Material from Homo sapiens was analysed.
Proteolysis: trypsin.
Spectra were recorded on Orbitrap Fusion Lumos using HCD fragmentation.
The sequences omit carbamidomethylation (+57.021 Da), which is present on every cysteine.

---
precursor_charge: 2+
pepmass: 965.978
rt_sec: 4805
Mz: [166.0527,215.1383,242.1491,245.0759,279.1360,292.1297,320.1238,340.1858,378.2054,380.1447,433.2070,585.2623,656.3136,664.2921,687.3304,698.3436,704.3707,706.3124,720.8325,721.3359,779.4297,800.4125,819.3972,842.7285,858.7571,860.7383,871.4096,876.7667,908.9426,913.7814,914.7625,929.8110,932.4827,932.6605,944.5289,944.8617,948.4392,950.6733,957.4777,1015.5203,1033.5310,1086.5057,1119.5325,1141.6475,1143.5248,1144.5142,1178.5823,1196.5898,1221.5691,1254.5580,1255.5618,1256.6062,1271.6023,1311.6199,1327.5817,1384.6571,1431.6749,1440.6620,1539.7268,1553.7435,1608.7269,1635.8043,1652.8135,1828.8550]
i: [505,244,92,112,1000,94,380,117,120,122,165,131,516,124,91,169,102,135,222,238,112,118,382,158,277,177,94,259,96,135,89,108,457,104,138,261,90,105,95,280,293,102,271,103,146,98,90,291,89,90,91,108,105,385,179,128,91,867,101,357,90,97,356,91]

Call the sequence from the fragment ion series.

From precursor m/z 965.978 and charge 2+, the neutral mass comes to 1929.941 Da.

y ions in order from the C-terminus, measured from water plus a proton (19.018):
y1 166.0527: +147.0349 = M(+15.99)
y2 279.1360: +113.0833 = L/I
y3 378.2054: +99.0694 = V
Difference between MH+ and the last y ion: 1552.74 = a stretch of undetermined residues

The b series goes from the N-terminus, and its starting value is a proton (1.007):
b(n) 704.3707: +703.3634 = a stretch of undetermined residues
b(n) 819.3972: +115.0265 = D
b(n) 932.4827: +113.0855 = L/I
b(n) 1033.5310: +101.0483 = T
b(n) 1196.5898: +163.0588 = Y
b(n) 1311.6199: +115.0301 = D
b(n) 1440.6620: +129.0421 = E
b(n) 1553.7435: +113.0815 = L/I
b(n) 1652.8135: +99.0700 = V
Gap from the last b ion to MH+ - H2O: 260.12 = a gap that could be L/I + M(+15.99), or P + Y

The steps fix (703.3634 Da)DLTYDELVLM(+15.99), where a mass stands for residues that they leave open. L = Leu or Ile.

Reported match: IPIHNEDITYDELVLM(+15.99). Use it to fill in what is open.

The gap of 703.3634 is IPIHNE, calculated 703.365.
Calculated mass 1929.939 Da; observed 1929.941 Da.

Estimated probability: 0.99
Assignments: 166.0527 -> y(1), 215.1383 -> y(2)-CH4SO, 245.0759 -> ED internal, 279.1360 -> y(2), 378.2054 -> y(3), 380.1447 -> TYD internal, 656.3136 -> b(11)^2+, 704.3707 -> b(6), 706.3124 -> PIHNED internal, 720.8325 -> b(12)^2+, 721.3359 -> b(12)^2+ isotope, 819.3972 -> b(7), 932.4827 -> b(8), 1015.5203 -> b(9)-H2O, 1033.5310 -> b(9), 1178.5823 -> b(10)-H2O, 1196.5898 -> b(10), 1311.6199 -> b(11), 1440.6620 -> b(12), 1553.7435 -> b(13), 1652.8135 -> b(14)